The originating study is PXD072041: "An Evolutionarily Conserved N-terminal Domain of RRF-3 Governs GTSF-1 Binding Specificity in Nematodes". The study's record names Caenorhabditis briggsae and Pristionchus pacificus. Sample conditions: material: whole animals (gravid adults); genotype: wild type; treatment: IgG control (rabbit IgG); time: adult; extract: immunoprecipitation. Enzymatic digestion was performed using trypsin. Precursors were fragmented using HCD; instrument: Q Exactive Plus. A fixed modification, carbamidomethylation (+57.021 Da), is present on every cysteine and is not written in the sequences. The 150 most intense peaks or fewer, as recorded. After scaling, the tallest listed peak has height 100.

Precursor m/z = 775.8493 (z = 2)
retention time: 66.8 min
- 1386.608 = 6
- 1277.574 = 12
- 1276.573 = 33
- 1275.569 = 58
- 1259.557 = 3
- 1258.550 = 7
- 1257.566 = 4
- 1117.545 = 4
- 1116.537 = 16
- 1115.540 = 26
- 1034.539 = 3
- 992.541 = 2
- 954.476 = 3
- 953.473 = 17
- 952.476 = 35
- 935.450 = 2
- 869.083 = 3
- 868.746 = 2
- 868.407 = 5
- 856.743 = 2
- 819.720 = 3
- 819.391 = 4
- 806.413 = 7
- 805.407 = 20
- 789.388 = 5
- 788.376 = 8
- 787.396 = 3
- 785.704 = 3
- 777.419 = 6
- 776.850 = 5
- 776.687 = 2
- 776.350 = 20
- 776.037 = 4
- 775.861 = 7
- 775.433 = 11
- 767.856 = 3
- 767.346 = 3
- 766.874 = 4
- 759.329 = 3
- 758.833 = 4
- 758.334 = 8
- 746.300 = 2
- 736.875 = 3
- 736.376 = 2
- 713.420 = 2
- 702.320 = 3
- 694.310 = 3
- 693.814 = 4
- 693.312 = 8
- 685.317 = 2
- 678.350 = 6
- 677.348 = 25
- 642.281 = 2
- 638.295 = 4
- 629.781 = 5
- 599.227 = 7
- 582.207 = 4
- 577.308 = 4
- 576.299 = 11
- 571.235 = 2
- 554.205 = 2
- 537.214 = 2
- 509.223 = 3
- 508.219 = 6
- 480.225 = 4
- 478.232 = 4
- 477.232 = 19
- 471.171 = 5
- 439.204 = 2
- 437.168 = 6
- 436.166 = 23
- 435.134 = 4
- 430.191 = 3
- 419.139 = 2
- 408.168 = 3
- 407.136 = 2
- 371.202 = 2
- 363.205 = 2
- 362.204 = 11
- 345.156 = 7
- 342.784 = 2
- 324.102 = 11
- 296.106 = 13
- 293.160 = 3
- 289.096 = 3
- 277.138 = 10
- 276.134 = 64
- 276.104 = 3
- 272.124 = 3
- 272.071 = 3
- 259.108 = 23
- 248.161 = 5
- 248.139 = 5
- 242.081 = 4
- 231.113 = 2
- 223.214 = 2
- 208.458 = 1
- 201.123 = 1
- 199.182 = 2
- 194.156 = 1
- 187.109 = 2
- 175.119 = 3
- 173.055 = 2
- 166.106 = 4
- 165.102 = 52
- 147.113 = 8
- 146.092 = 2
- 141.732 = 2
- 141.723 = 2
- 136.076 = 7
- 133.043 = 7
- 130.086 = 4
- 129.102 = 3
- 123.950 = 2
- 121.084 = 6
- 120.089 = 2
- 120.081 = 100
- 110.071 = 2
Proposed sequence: FQCYFQTVDNTK, 99%
Elemental formula: C69H99N17O22S; Theoretical neutral mass: 1549.6871 Da; Precursor mass error: -2.0 ppm; Cleavages seen: 11 of 11; Source protein: GOLD domain-containing protein (WBGene00096763, A0A2A6CC40); Position in protein: 30-41; Organism: Pristionchus pacificus; Observed mass: 1549.684 Da; Order taken from the database: none
Identified fragments:
imm(F): 120.081
imm(F) iso1: 121.084
y1-H2O: 129.102
y1-NH3: 130.086
imm(C(cam)): 133.043
imm(Y): 136.076
y1: 147.113
internal TV: 201.123
a2: 248.139
y2: 248.161
b2-NH3: 259.108
b2: 276.134
b2 iso1: 277.138
internal QC: 289.096
internal CY-CO: 296.106
internal CY: 324.102
y3: 362.204
y3 iso1: 363.205
a3: 408.168
b3-NH3: 419.139
internal TVDN: 430.191
b3: 436.166
b3 iso1: 437.168
internal CYF: 471.171
y4: 477.232
y4 iso1: 478.232
a4: 571.235
y5: 576.299
y5 iso1: 577.308
b4-NH3: 582.207
b4: 599.227
y10-NH3^2: 629.781
y10^2: 638.295
y6: 677.348
y6 iso1: 678.350
y11-H2O^2: 693.312
y11-H2O^2 iso1: 693.814
y11-H2O^2 iso2: 694.310
y11^2: 702.320
b5: 746.300
precursor-NH3^2: 767.346
y7-H2O: 787.396
y7-NH3: 788.376
y7: 805.407
y7 iso1: 806.413
y8-NH3: 935.450
y8: 952.476
y8 iso1: 953.473
y8 iso2: 954.476
y9: 1115.540
y9 iso1: 1116.537
y9 iso2: 1117.545
y10-H2O: 1257.566
y10-NH3: 1258.550
y10-NH3 iso1: 1259.557
y10: 1275.569
y10 iso1: 1276.573
y10 iso2: 1277.574
y11-NH3: 1386.608